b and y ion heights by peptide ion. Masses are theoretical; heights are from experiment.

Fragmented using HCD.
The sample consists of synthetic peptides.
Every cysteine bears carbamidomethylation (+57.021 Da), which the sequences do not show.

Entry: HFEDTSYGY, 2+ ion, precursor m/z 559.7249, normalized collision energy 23
182.081=650 (y_1)
239.103=999 (y_2)
285.135=48 (b_2)
402.166=192 (y_3)
414.177=17 (b_3)
440.677=21 (b_7^2)
469.188=88 (b_8^2)
529.204=42 (b_4)
630.252=62 (b_5)
717.284=418 (b_6)
880.347=791 (b_7)
937.369=813 (b_8)

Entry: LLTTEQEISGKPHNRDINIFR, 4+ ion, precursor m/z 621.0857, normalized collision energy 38
175.119=203 (y_1)
227.175=222 (b_2)
322.187=36 (y_2)
328.223=24 (b_3)
395.548=12 (y_9^3)
435.271=12 (y_3)
470.597=16 (y_11^3)
518.615=28 (y_13^3)
524.288=46 (y_8^2)
556.309=36 (y_14^3)
592.818=65 (y_9^2)
641.344=660 (y_10^2)
642.010=12 (y_16^3)
662.398=180 (y_5)
705.392=75 (y_11^2)
718.707=24 (y_18^3)
733.902=328 (y_12^2)
752.389=24 (y_19^3)
777.418=999 (y_13^2)
777.425=999 (y_6)
833.960=562 (y_14^2)
898.482=401 (y_15^2)
910.469=14 (b_16^2)
933.526=13 (y_7)
962.511=250 (y_16^2)
1027.032=167 (y_17^2)
1047.569=17 (y_8)
1077.556=51 (y_18^2)

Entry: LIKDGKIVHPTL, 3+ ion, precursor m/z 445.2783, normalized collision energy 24
132.102=148 (y_1)
227.175=207 (b_2)
233.150=103 (y_2)
328.211=57 (b_6^2)
330.202=576 (y_3)
340.211=45 (y_6^2)
355.270=27 (b_3)
384.753=45 (b_7^2)
432.769=660 (y_8^2)
434.287=23 (b_8^2)
467.261=71 (y_4)
470.297=496 (b_4)
490.282=66 (y_9^2)
502.816=505 (b_9^2)
527.319=72 (b_5)
551.343=46 (b_10^2)
554.330=999 (y_10^2)
566.330=117 (y_5)
601.866=267 (b_11^2)
610.872=518 (y_11^2)
655.414=71 (b_6)
679.414=162 (y_6)
864.530=21 (y_8)
867.566=17 (b_8)
979.557=23 (y_9)

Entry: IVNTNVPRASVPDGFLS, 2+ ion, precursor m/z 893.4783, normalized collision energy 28
213.160=153 (b_2)
219.134=194 (y_2)
327.203=109 (b_3)
366.202=17 (y_3)
428.250=54 (b_4)
526.796=23 (b_10^2)
542.293=99 (b_5)
576.330=12 (b_11^2)
635.304=746 (y_6)
641.362=163 (b_6)
710.881=98 (b_14^2)
734.372=46 (y_7)
784.415=156 (b_15^2)
840.957=41 (b_16^2)
894.516=26 (b_8)
965.553=34 (b_9)
1048.542=23 (y_10)
1052.585=81 (b_10)
1145.595=576 (y_11)
1151.653=999 (b_11)
1244.663=101 (y_12)
1358.706=88 (y_13)
1363.733=61 (b_13)
1420.754=114 (b_14)
1459.754=61 (y_14)
1567.823=134 (b_15)
1573.797=75 (y_15)

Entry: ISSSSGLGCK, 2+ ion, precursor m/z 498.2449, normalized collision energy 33
147.113=92 (y_1)
201.123=291 (b_2)
307.143=97 (y_2)
354.671=10 (y_7^2)
364.165=244 (y_3)
398.187=11 (y_8^2)
441.703=10 (y_9^2)
477.249=66 (y_4)
534.270=187 (y_5)
621.302=219 (y_6)
708.334=234 (y_7)
795.367=822 (y_8)
882.399=999 (y_9)

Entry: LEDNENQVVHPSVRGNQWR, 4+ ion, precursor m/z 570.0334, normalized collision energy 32
175.119=65 (y_1)
243.134=285 (b_2)
358.161=43 (b_3)
361.198=12 (y_2)
367.197=16 (y_9^3)
408.715=7 (y_6^2)
412.883=54 (y_10^3)
445.906=17 (y_11^3)
458.249=9 (y_7^2)
472.204=9 (b_4)
478.929=28 (y_12^3)
489.257=5 (y_3)
501.765=38 (y_8^2)
521.615=21 (y_13^3)
550.291=999 (y_9^2)
559.629=62 (y_14^3)
602.643=45 (y_15^3)
603.300=29 (y_4)
618.821=853 (y_10^2)
640.658=48 (y_16^3)
660.321=58 (y_5)
668.355=970 (y_11^2)
679.000=122 (y_17^3)
715.289=7 (b_6)
717.889=662 (y_12^2)
722.014=44 (y_18^3)
781.919=302 (y_13^2)
838.940=351 (y_14^2)
843.348=10 (b_7)
894.935=70 (b_16^2)
903.461=100 (y_15^2)
942.416=8 (b_8)
960.483=18 (y_16^2)
1099.576=11 (y_9)

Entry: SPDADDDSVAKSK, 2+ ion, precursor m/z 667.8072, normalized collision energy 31
147.113=81 (y_1)
185.092=347 (b_2)
234.145=503 (y_2)
300.119=558 (b_3)
362.240=245 (y_3)
371.156=409 (b_4)
433.277=214 (y_4)
486.183=189 (b_5)
575.765=314 (y_11^2)
601.210=153 (b_6)
619.377=232 (y_6)
624.291=999 (y_12^2)
734.404=181 (y_7)
849.431=431 (y_8)
964.458=647 (y_9)
1035.495=570 (y_10)
1150.522=649 (y_11)

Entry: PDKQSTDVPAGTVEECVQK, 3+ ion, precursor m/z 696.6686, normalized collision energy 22
147.113=86 (y_1)
275.171=53 (y_2)
386.677=73 (b_7^2)
396.681=29 (y_6^2)
436.211=167 (b_8^2)
446.216=71 (y_7^2)
484.738=88 (b_9^2)
496.740=46 (y_8^2)
520.256=221 (b_10^2)
525.250=56 (y_9^2)
534.270=38 (y_4)
548.767=73 (b_11^2)
599.291=188 (b_12^2)
609.295=999 (y_11^2)
648.825=160 (b_13^2)
657.320=48 (b_6)
658.829=78 (y_12^2)
663.313=115 (y_5)
713.346=55 (b_14^2)
772.347=71 (b_7)
792.356=419 (y_6)
871.416=515 (b_8)
891.424=145 (y_7)
938.459=70 (y_17^2)
971.447=60 (b_18^2)
1049.493=143 (y_9)
1120.530=89 (y_10)
1217.583=160 (y_11)

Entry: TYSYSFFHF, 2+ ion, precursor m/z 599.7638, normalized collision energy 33
166.086=67 (y_1)
265.118=424 (b_2)
303.145=999 (y_2)
352.150=79 (b_3)
450.214=249 (y_3)
597.282=116 (y_4)
684.314=337 (y_5)
847.377=196 (y_6)
934.409=833 (y_7)
1097.473=32 (y_8)

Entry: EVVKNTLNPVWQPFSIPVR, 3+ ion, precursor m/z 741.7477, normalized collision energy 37
175.119=169 (y_1)
186.124=21 (y_3^2)
229.118=104 (b_2)
328.187=25 (b_3)
371.240=196 (y_3)
408.242=52 (y_7^2)
449.753=23 (b_8^2)
484.324=38 (y_4)
498.280=28 (b_9^2)
571.356=135 (y_5)
671.372=80 (b_6)
718.425=143 (y_6)
784.456=42 (b_7)
815.477=999 (y_7)
898.499=270 (b_8)
943.536=199 (y_8)
1094.620=61 (b_10)
1129.615=396 (y_9)

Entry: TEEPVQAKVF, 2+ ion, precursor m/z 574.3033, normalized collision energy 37
166.086=241 (y_1)
231.098=999 (b_2)
265.155=100 (y_2)
296.676=9 (y_5^2)
360.140=112 (b_3)
393.250=217 (y_3)
394.737=116 (y_7^2)
457.193=25 (b_4)
464.287=183 (y_4)
556.261=12 (b_5)
592.345=152 (y_5)
684.320=15 (b_6)
691.414=73 (y_6)
755.357=13 (b_7)
788.466=205 (y_7)
917.509=37 (y_8)

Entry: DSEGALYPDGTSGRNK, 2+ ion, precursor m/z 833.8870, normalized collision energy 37
147.113=9 (y_1)
203.066=74 (b_2)
261.156=14 (y_2)
332.109=26 (b_3)
389.130=113 (b_4)
417.257=11 (y_3)
417.707=12 (y_8^2)
460.167=269 (b_5)
466.233=130 (y_9^2)
474.278=25 (y_4)
547.765=40 (y_10^2)
561.310=44 (y_5)
573.251=90 (b_6)
662.358=21 (y_6)
719.379=646 (y_7)
736.315=10 (b_7)
834.406=116 (y_8)
931.459=999 (y_9)
1094.522=301 (y_10)
1207.607=130 (y_11)
1278.644=20 (y_12)
1335.665=41 (y_13)

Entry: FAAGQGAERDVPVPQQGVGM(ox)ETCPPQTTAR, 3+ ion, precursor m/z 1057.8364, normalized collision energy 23
175.119=25 (y_1)
219.113=20 (b_2)
246.156=39 (y_2)
290.150=10 (b_3)
347.204=27 (y_3)
385.711=101 (y_7^2)
448.251=37 (y_4)
465.727=8 (y_8^2)
475.230=18 (b_5)
551.767=12 (b_11^2)
576.310=10 (y_5)
600.294=38 (b_12^2)
649.828=48 (b_13^2)
673.363=29 (y_6)
682.800=42 (y_12^2)
732.331=18 (b_8)
732.334=18 (y_13^2)
760.845=46 (y_14^2)
762.384=14 (b_15^2)
770.416=351 (y_7)
824.875=65 (y_15^2)
826.413=41 (b_16^2)
854.924=40 (b_17^2)
888.432=13 (b_9)
904.458=61 (b_18^2)
930.446=86 (y_8)
932.969=23 (b_19^2)
937.430=999 (y_17^2)
1003.459=42 (b_10)
1006.486=25 (b_20^2)
1031.494=62 (y_9)
1035.491=212 (y_19^2)
1071.008=19 (b_21^2)
1085.025=17 (y_20^2)
1102.528=247 (b_11)
1121.531=18 (b_22^2)
1160.536=43 (y_10)
1201.547=57 (b_23^2)
1285.110=12 (y_23^2)
1298.649=599 (b_13)
1307.572=17 (y_11)
1349.140=26 (y_25^2)
1364.593=123 (y_12)
1441.680=12 (y_27^2)
1463.662=17 (y_13)
1463.677=17 (b_28^2)
1520.683=49 (y_14)
1523.760=26 (b_15)
1648.742=11 (y_15)
1651.819=19 (b_16)
1807.909=14 (b_18)
1873.853=11 (y_17)

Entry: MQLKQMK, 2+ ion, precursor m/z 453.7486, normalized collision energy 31
147.113=274 (y_1)
260.106=676 (b_2)
278.153=129 (y_2)
373.190=102 (b_3)
406.212=234 (y_3)
501.285=108 (b_4)
534.307=405 (y_4)
629.344=174 (b_5)
647.391=999 (y_5)
760.384=59 (b_6)
775.449=282 (y_6)